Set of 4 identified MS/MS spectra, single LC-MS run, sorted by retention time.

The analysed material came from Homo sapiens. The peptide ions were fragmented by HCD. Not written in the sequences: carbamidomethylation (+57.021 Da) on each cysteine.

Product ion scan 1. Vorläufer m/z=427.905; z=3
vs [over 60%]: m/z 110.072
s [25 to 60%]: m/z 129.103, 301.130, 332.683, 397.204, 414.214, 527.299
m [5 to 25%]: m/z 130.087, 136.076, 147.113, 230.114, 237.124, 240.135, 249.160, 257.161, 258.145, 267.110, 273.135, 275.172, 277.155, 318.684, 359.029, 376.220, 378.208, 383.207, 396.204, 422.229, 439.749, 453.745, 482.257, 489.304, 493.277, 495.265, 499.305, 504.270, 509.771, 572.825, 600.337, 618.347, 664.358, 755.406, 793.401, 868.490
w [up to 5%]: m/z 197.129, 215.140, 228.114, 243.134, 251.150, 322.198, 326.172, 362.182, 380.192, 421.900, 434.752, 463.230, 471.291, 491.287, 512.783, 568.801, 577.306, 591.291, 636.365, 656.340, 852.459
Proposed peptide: HYIIHELTQK, 0.99
PTMs: none
Peak identities: {"imm H": 110.072, "y_1-H2O": 129.103, "y_1-NH3": 130.087, "imm Y": 136.076, "y_1": 147.113, "int LT-H2O": 197.129, "int LT": 215.140, "int TQ": 230.114, "int EL": 243.134, "int YI-CO": 249.160, "int IH": 251.150, "y_2-H2O": 257.161, "y_2-NH3": 258.145, "int HE": 267.110, "a_2": 273.135, "y_2": 275.172, "int YI": 277.155, "b_2": 301.130, "b_5^2": 332.683, "int IHE-H2O": 362.182, "y_3": 376.220, "y_6^2": 378.208, "int IHE": 380.192, "b_3-H2O": 396.204, "b_6^2": 397.204, "b_3": 414.214, "precursor-H2O^3": 421.900, "precursor-NH3^3": 422.229, "y_7^2": 434.752, "b_7^2": 453.745, "y_4-H2O": 471.291, "y_4": 489.304, "y_8^2": 491.287, "int IIHE": 493.277, "b_8-H2O^2": 495.265, "a_4": 499.305, "b_8^2": 504.270, "b_4": 527.299, "y_9^2": 572.825, "y_5-H2O": 600.337, "y_5": 618.347, "a_5": 636.365, "b_5": 664.358, "y_6": 755.406, "b_6": 793.401, "y_7": 868.490}

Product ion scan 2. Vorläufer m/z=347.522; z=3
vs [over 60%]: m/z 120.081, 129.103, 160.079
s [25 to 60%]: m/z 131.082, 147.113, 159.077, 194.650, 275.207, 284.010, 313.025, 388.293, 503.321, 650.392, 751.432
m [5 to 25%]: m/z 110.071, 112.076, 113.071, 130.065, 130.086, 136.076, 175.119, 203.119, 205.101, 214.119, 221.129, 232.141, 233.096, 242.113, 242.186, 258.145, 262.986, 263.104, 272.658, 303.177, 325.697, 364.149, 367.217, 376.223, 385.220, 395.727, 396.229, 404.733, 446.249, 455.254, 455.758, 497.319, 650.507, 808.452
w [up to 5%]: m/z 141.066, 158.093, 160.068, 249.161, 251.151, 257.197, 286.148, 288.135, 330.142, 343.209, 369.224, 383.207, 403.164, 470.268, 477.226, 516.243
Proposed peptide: MTGTFDLKK, 0.99
PTMs: none
Peak identities: {"imm F": 120.081, "y_1-H2O": 129.103, "y_1-NH3": 130.086, "int TG-CO": 131.082, "int TG-H2O": 141.066, "y_1": 147.113, "int TG": 159.077, "y_3^2": 194.650, "a_2": 205.101, "b_2": 233.096, "int LK": 242.186, "y_6^3": 251.151, "y_2-H2O": 257.197, "int FD": 263.104, "y_2": 275.207, "y_5^2": 325.697, "int TFD": 364.149, "y_6-H2O^2": 367.217, "y_6^2": 376.223, "y_3": 388.293, "y_7-H2O^2": 395.727, "y_7^2": 404.733, "y_8-H2O^2": 446.249, "y_8^2": 455.254, "y_4": 503.321, "y_5": 650.392, "y_6": 751.432, "y_7": 808.452}

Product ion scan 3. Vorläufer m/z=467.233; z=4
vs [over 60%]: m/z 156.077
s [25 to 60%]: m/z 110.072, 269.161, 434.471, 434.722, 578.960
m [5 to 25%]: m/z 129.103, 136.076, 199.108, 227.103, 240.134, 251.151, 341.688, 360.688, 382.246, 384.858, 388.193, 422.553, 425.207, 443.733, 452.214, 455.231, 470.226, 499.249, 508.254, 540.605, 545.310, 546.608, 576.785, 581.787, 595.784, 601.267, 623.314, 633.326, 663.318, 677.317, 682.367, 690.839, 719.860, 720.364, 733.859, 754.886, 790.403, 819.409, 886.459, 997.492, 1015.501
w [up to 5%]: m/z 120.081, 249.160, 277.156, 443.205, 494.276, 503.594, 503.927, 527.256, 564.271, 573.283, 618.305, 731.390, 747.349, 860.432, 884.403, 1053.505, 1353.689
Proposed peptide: MPEKDLHEGFHYIIH, 0.99
PTMs: none
Peak identities: {"imm H": 110.072, "imm F": 120.081, "imm Y": 136.076, "y_1": 156.077, "int PE-CO": 199.108, "int PE": 227.103, "int YI-CO": 249.160, "y_2-H2O": 251.151, "y_2": 269.161, "int YI": 277.156, "y_5^2": 341.688, "y_3": 382.246, "y_9^3": 384.858, "y_10^3": 422.553, "y_14^4": 434.471, "y_14^4 iso1": 434.722, "y_7^2": 443.733, "int PEKD": 470.226, "int KDLH": 494.276, "y_8-H2O^2": 499.249, "y_12^3": 503.594, "y_12^3 iso1": 503.927, "y_8^2": 508.254, "y_4": 545.310, "y_13^3": 546.608, "y_9^2": 576.785, "y_14^3": 578.960, "b_5": 601.267, "y_10^2": 633.326, "y_5": 682.367, "y_11^2": 690.839, "int PEKDLH": 720.364, "y_12^2": 754.886, "y_13^2": 819.409, "y_7": 886.459, "y_8-H2O": 997.492, "y_8": 1015.501}

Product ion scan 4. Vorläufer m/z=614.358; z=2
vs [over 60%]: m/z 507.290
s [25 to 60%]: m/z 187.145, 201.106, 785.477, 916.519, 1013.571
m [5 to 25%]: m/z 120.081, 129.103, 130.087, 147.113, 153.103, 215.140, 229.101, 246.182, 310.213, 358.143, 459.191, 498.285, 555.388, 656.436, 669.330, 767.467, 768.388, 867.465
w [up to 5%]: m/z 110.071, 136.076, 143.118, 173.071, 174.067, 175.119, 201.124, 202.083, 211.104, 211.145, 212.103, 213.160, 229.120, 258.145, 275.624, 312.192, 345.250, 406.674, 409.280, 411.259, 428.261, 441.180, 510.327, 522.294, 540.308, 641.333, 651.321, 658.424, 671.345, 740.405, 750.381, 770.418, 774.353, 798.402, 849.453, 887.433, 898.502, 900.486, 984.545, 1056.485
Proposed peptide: TLPMETPLVVK, 0.99
PTMs: none
Peak identities: {"y_1-H2O": 129.103, "y_1-NH3": 130.087, "y_1": 147.113, "a_2": 187.145, "int PM-CO": 201.106, "int LP": 211.145, "int LV": 213.160, "b_2": 215.140, "int PM": 229.101, "y_2": 246.182, "int PLV": 310.213, "b_3": 312.192, "y_3": 345.250, "int PME": 358.143, "int PLVV": 409.280, "int TPLV": 411.259, "int PMET": 459.191, "y_9-H2O^2": 498.285, "y_9^2": 507.290, "y_5": 555.388, "y_6": 656.436, "int PMETPL": 669.330, "y_7-H2O": 767.467, "y_7": 785.477, "y_8-H2O": 898.502, "y_8": 916.519, "y_9": 1013.571}